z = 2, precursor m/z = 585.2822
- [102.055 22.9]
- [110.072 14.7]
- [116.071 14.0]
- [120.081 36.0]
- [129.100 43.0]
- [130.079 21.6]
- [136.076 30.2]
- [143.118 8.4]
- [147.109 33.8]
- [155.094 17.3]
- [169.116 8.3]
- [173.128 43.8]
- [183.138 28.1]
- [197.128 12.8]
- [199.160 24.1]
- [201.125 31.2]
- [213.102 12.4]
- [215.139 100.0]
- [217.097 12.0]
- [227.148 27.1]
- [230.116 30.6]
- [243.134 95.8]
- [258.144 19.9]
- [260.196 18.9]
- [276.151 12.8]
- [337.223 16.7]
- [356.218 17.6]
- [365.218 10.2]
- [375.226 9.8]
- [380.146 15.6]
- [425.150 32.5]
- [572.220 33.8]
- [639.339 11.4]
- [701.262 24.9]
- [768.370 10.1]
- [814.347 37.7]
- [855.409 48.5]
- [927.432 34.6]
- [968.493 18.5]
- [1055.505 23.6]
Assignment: LEILEFC(mmts)EK (very strong)
Mods: methylthio (MMTS) blocking on C7
Formula: C52H84N10O16S2
Theoretical neutral mass: 1168.5508 Da
Explained intensity: 43%
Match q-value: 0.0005
Measured neutral mass: 1168.550 Da
Order taken from the database: L1-E2, C7-K9
Fragment matches:
E immonium	102.055
F immonium	120.081
a2	215.139
b2	243.134
y2-H2O	258.144
b3	356.218
y3	425.150
y4	572.220
y5	701.262
y6	814.347
y7	927.432
Probably co-isolated: LSISETYDLK (2+), giving b2 201.125, y2 260.196, y3 375.226, y5 639.339, y7 855.409, y8 968.493

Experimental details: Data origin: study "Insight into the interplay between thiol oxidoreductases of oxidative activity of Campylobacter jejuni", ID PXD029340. The biological source of the sample is Campylobacter jejuni subsp. jejuni 81116. Periplasmic extracts (TSE osmotic shock), TCA precipitation, TCEP reduction, MMTS blocking, trypsin digestion, Oasis SPE; nanoAcquity UPLC BEH C18 (160 min ACN gradient) coupled to Q Exactive; pooled samples also measured in three m/z ranges. Recorded for this sample: strain: 81116; genome: CP000814; material: cells; extract: periplasmic proteins (osmotic shock, TCA precipitation); medium: BHI with 5% fetal bovine serum; time: 16-18 h; setting: microaerobic, 37 °C. Protease used: trypsin. The mass spectrometer was Q Exactive.